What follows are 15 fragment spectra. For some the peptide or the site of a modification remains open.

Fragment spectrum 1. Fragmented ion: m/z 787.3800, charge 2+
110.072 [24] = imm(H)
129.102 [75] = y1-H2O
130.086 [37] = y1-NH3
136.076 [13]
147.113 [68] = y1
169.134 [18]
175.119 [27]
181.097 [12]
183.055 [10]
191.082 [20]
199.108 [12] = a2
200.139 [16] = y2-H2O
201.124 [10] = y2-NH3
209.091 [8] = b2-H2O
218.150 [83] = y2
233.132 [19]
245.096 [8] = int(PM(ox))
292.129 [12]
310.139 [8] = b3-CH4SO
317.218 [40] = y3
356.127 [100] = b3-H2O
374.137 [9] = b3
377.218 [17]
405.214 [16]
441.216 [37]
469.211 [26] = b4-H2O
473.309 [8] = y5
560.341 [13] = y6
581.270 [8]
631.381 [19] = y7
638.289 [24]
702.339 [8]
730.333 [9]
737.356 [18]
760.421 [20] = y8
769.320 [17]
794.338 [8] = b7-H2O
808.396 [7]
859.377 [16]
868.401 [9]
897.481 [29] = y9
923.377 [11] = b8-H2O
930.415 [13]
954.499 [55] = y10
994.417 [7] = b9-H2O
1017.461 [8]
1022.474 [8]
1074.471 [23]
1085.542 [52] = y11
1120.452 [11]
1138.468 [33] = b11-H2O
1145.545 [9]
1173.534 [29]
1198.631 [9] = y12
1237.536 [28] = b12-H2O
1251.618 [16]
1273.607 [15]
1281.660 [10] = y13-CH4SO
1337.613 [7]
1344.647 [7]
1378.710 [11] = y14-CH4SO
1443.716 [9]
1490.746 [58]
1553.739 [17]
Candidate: EPM(ox)IMGHEASGVVAK isolated at M+2 - 0.90
Modifications: oxidation on M3 | Intensity explained: 60% | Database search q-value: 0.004

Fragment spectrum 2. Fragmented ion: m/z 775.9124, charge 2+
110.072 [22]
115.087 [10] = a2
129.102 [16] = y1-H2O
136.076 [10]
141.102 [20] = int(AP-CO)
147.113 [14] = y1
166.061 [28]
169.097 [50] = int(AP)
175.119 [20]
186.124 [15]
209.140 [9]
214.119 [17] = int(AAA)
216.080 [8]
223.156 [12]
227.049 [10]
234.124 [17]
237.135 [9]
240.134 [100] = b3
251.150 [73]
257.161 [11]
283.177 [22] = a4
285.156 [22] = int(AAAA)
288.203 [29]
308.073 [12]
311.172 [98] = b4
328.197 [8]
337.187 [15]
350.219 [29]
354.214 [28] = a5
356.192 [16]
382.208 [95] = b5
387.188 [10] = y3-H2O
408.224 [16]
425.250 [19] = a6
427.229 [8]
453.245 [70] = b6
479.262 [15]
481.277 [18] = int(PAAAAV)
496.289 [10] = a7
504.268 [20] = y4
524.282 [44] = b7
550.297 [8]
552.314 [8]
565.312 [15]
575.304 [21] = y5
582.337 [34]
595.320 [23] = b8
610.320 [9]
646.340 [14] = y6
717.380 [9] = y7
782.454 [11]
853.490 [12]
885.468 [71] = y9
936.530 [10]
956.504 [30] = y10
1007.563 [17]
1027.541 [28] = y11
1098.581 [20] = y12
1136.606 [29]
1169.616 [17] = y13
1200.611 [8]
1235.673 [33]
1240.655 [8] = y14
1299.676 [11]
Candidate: AAPAAAAAAPAAAAVEEK - 0.98
Modifications: none | Mass error: +0.1 ppm | Intensity explained: 61% | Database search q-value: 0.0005 | Protein match: 60S acidic ribosomal protein P0 (LOC118262435, Q8WQJ2) | Position in protein: 279-296

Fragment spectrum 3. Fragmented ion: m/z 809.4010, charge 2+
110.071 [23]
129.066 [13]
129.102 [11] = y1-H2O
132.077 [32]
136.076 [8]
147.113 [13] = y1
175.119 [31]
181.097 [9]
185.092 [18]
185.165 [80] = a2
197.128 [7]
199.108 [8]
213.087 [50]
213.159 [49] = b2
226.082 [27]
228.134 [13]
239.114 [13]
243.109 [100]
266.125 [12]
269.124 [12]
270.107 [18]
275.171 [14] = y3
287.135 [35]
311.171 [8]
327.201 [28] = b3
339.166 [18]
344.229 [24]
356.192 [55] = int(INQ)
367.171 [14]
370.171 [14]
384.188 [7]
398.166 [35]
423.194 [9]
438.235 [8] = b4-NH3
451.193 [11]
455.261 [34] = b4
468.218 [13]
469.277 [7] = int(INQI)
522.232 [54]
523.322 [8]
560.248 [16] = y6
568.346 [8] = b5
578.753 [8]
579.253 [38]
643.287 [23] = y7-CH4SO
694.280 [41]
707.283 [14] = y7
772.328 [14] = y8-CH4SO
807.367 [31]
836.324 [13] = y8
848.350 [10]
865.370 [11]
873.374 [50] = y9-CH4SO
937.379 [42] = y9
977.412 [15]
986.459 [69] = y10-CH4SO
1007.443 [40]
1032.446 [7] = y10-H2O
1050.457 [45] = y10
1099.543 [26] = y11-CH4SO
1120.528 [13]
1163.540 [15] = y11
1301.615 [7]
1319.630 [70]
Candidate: VINQILTEM(ox)D(-h2o)GMGAK - 0.85
Modifications: oxidation on M9 and dehydration on D10 | Mass error: -1.7 ppm | Intensity explained: 41% | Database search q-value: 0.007

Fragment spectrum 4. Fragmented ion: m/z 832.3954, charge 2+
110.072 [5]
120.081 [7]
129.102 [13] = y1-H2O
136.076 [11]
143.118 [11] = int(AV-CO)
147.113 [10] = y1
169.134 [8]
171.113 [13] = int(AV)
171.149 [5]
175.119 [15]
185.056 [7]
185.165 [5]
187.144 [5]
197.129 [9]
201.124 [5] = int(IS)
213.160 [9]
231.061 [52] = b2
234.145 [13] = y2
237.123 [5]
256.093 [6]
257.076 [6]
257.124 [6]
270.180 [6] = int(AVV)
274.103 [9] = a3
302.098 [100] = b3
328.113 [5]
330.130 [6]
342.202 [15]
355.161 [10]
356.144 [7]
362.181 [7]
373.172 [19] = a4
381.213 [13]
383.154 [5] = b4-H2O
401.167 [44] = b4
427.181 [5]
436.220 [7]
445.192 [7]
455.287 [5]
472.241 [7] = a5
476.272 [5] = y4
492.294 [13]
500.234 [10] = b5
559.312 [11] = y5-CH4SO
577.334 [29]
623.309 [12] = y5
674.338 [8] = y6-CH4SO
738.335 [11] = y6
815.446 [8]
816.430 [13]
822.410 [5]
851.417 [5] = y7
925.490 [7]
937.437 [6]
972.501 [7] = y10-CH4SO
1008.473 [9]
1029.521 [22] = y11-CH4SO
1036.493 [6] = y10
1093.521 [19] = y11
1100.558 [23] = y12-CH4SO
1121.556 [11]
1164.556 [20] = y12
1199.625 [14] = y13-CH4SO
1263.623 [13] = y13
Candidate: N(deam)DAVVAGGGAIDM(ox)EISK - 0.98
Modifications: deamidation on N1 and oxidation on M13 | Mass error: -0.5 ppm | Intensity explained: 62% | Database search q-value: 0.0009

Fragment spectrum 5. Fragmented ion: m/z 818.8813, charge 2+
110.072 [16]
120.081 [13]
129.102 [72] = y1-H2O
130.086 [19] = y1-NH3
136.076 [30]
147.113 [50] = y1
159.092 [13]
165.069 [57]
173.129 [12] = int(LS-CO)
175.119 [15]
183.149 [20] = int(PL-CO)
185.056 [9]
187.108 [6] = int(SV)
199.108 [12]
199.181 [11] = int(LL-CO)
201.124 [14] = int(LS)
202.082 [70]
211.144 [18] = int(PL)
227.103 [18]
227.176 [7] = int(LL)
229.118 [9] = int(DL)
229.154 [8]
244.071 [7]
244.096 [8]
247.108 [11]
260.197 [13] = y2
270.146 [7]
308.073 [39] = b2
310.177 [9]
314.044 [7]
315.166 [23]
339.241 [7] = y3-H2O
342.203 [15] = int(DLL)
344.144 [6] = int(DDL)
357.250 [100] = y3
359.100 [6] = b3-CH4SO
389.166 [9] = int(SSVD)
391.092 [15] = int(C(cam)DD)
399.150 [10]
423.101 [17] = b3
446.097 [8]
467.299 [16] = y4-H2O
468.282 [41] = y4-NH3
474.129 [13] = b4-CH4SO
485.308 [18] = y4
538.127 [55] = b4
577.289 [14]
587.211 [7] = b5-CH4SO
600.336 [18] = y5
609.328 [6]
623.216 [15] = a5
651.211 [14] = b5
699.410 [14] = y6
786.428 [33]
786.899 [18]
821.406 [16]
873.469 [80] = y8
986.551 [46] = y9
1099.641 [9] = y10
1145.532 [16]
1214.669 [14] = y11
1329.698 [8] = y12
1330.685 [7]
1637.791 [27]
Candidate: M(ox)C(cam)DDLLSSVDQPLK - 0.99
Modifications: oxidation on M1 and carbamidomethylation on C2 | Mass error: -0.2 ppm | Intensity explained: 63% | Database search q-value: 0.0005

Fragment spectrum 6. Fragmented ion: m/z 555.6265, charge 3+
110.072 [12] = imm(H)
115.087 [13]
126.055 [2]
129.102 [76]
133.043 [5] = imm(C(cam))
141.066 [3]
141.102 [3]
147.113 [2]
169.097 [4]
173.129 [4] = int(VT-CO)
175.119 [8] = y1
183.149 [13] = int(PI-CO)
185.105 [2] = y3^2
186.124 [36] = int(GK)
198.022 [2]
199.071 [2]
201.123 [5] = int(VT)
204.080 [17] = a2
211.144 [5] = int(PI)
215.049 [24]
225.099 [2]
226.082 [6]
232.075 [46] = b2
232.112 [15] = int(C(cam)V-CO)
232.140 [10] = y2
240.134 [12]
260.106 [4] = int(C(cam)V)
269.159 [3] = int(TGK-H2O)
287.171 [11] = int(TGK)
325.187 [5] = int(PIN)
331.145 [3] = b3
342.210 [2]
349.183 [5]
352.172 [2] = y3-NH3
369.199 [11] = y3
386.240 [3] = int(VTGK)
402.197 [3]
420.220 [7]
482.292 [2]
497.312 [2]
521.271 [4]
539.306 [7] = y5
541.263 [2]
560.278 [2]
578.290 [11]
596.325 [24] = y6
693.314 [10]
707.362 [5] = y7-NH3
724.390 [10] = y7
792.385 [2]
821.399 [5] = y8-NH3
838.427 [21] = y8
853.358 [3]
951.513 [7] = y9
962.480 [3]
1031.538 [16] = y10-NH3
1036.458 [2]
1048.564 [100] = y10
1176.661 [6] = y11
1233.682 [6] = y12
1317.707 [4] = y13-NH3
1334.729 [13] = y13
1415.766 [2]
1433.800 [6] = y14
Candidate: AC(cam)VTGKPINQGGIHGR - 0.99
Modifications: carbamidomethylation on C2 | Mass error: +0.0 ppm | Intensity explained: 68% | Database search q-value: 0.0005

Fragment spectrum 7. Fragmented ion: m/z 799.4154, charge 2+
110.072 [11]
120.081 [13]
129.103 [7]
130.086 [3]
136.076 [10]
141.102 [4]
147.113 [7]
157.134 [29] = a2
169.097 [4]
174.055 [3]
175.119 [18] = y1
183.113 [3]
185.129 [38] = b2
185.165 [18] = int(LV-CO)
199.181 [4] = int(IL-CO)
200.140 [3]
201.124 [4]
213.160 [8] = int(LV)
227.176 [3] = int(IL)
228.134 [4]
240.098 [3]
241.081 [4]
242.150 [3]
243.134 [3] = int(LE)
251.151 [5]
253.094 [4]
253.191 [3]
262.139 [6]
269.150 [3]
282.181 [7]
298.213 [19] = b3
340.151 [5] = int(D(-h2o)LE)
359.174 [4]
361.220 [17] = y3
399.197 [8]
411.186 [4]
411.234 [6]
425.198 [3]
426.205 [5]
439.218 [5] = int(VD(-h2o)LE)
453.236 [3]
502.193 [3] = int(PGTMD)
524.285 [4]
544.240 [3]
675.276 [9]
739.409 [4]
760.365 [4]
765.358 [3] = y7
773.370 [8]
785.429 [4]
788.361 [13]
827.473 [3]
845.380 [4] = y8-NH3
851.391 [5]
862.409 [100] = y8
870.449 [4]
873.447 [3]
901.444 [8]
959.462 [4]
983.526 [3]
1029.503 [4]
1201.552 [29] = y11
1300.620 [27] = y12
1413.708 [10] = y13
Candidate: AILVD(-h2o)LEPGTMDSVR - 0.65; or AILVDLE(-h2o)PGTMDSVR - 0.20
The peaks do not settle the modification site.

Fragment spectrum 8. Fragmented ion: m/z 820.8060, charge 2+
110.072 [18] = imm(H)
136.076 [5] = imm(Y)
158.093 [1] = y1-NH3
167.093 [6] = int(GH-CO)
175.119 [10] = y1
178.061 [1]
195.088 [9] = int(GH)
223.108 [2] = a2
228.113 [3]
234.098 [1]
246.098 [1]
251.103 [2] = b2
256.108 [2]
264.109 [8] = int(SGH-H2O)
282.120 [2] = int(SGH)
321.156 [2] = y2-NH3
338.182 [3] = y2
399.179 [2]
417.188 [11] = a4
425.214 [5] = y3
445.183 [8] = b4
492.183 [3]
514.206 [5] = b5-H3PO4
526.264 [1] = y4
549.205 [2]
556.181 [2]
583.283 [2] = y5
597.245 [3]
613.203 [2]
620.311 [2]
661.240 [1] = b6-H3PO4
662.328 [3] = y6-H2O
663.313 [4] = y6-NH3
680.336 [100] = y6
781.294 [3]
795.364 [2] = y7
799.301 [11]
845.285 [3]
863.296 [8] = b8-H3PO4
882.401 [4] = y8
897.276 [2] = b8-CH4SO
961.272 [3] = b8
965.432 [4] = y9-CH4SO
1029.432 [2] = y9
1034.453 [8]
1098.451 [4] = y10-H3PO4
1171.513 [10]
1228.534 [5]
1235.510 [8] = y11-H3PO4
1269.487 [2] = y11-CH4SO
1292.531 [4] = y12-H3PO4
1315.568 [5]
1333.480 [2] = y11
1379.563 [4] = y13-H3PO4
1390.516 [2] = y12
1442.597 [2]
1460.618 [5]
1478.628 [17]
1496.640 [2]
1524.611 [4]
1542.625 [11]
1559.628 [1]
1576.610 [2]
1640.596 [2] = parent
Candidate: YSGHS(ph)M(ox)SDPGTSYR - 0.99
Modifications: phosphorylation on S5 and oxidation on M6 | Mass error: +0.0 ppm | Intensity explained: 70% | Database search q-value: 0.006

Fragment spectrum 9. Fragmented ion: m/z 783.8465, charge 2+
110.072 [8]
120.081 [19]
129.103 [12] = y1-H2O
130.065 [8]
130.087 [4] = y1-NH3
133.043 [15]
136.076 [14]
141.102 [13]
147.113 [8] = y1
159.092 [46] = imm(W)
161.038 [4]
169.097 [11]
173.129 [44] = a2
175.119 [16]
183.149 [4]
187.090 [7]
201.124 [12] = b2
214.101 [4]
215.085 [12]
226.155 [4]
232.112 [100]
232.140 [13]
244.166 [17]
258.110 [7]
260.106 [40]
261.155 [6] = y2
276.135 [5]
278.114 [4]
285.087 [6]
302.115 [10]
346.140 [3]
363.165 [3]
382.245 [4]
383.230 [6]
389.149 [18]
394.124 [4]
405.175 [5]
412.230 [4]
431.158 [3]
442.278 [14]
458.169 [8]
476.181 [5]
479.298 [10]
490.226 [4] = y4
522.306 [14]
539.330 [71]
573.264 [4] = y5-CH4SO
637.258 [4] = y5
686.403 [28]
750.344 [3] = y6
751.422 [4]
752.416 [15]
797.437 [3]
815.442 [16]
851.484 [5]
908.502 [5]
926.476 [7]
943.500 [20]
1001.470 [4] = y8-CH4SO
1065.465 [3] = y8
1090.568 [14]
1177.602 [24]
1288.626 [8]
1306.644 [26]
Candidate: TVWDWELM(ox)NDNK - 0.80

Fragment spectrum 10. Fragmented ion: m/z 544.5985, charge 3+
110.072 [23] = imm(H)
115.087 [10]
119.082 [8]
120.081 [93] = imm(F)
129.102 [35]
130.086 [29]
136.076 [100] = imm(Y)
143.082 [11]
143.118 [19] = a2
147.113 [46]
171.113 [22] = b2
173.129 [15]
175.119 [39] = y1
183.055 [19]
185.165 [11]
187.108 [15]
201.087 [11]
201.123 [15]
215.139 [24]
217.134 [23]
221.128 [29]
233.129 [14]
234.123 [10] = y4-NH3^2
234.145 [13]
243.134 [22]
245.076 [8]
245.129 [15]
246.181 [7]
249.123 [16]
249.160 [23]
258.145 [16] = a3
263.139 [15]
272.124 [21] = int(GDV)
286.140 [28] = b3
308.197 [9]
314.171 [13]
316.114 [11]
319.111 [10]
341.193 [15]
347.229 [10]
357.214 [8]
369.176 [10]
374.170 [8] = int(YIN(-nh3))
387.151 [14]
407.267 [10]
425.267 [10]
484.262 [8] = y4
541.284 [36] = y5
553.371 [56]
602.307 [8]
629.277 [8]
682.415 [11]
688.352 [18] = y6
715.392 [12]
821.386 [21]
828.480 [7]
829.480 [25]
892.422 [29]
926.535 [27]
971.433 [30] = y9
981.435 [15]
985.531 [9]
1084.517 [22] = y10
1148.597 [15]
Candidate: LGDVYIN(-nh3)DAFGTAHR - 0.70

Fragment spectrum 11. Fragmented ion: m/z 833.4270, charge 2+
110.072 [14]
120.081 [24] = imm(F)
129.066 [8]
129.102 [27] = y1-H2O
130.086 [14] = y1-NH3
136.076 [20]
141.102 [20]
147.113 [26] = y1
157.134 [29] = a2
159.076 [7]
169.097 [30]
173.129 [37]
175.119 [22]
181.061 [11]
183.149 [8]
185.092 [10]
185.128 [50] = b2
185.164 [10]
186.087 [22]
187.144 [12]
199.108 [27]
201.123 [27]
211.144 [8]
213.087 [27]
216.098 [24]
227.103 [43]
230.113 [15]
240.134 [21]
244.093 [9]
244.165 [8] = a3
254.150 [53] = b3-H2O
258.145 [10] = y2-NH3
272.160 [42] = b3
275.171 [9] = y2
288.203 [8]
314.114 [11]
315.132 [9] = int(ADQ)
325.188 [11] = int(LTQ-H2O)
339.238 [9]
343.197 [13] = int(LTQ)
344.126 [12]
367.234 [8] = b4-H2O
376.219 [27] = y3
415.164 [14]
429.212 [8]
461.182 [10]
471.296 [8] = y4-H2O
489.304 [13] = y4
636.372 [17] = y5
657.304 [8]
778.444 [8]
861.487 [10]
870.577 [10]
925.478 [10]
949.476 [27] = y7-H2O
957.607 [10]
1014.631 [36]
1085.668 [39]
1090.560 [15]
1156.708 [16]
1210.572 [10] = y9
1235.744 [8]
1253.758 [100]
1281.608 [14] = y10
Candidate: LASIADQW(ox)EFLTQK - 0.70

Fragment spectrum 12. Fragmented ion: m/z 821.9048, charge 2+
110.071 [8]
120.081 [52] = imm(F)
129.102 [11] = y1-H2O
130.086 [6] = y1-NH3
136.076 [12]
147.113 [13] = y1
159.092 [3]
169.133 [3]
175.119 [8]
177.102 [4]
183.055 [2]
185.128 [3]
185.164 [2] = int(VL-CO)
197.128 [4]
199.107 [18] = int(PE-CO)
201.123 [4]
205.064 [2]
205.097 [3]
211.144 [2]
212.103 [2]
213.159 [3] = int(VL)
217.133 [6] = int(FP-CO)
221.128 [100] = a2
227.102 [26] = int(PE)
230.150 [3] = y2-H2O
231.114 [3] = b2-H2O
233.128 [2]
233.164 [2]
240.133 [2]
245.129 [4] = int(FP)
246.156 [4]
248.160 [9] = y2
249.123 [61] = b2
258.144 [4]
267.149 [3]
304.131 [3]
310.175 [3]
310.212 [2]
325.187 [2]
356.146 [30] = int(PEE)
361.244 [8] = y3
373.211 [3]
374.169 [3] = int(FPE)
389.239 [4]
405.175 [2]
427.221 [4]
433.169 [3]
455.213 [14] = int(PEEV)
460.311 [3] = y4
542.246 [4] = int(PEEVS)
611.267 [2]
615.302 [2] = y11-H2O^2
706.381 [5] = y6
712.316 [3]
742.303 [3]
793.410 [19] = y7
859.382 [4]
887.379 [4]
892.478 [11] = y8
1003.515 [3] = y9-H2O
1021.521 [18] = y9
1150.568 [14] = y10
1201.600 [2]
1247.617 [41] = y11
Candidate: TFFPEEVSS(fo)MVLTK - 0.85
Modifications: formylation on S9 | Mass error: -0.6 ppm | Intensity explained: 80% | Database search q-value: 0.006

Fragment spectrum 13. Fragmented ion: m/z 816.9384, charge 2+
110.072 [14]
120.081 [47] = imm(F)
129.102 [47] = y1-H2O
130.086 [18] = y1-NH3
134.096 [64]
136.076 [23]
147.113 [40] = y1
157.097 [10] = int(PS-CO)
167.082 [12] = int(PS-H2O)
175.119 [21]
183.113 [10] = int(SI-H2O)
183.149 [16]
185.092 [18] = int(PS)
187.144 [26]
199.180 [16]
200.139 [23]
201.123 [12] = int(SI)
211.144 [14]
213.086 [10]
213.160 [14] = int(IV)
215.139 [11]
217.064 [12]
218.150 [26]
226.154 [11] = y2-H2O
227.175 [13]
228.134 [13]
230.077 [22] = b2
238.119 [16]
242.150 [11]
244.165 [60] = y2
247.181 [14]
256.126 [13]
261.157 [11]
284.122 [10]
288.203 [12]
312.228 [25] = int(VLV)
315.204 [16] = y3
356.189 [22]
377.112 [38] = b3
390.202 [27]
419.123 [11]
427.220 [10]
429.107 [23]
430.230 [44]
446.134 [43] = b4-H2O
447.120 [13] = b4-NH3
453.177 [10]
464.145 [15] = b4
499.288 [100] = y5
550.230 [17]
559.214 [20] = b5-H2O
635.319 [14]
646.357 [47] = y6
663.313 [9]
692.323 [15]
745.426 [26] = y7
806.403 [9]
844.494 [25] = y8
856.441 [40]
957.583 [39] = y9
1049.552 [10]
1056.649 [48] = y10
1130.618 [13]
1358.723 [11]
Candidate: DNM(ox)SIVLVVFPSAPK - 0.99
Modifications: oxidation on M3 | Mass error: +1.8 ppm | Intensity explained: 53% | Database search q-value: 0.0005 | Protein match: Protein phosphatase 1B (LOC118275876, A0A2H1V8M8) | Position in protein: 275-289

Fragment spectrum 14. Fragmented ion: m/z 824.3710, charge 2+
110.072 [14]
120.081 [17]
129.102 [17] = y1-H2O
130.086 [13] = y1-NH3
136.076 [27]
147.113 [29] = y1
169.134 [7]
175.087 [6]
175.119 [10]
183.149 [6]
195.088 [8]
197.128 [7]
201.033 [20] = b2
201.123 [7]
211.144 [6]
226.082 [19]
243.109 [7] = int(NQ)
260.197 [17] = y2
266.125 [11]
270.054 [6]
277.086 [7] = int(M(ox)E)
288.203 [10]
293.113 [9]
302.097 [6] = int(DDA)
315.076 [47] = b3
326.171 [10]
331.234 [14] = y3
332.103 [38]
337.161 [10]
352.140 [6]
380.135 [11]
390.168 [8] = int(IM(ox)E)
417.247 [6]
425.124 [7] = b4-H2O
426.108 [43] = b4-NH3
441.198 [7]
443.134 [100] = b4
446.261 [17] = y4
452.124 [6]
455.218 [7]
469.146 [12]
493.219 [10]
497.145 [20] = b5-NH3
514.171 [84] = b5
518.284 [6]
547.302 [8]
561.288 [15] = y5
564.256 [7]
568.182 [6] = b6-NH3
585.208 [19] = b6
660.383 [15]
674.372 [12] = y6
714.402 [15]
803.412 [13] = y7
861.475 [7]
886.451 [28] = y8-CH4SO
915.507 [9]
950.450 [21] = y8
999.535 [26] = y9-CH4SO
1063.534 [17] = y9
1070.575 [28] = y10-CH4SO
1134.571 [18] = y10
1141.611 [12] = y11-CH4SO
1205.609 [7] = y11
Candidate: C(pyrocam)GNQAAIM(ox)ELDDALK - 0.75

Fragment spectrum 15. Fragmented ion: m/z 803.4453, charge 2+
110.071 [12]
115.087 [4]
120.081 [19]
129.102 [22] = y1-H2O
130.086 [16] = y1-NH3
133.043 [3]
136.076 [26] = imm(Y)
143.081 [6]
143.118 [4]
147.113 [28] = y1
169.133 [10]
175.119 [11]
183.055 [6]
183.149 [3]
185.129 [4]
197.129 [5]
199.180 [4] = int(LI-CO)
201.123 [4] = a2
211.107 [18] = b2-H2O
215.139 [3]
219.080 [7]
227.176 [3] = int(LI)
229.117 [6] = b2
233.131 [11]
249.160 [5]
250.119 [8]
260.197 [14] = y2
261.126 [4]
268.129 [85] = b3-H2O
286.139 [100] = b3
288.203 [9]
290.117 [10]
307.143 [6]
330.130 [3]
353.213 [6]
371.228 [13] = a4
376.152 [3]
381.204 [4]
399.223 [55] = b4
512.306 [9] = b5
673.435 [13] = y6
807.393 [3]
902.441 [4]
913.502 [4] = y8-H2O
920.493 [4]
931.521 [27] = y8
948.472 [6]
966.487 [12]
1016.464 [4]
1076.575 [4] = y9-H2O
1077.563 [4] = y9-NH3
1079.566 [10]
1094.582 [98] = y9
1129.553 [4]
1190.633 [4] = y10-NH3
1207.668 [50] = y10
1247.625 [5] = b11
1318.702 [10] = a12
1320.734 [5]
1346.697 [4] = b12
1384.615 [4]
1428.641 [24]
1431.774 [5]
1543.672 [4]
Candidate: (fo)-ISGLIYEETRGVLK - 0.90
Modifications: formylation on the N-terminus | Mass error: -0.8 ppm | Intensity explained: 71%

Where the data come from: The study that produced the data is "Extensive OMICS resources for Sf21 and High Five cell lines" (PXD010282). Organisms in this study: Spodoptera frugiperda and Trichoplusia ni. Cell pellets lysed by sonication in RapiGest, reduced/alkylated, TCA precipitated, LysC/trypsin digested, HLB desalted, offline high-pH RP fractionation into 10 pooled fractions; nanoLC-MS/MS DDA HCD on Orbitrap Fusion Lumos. Proteolysis: trypsin. Multiply charged fragments may be listed at their singly charged m/z, since the data were charge-deconvoluted.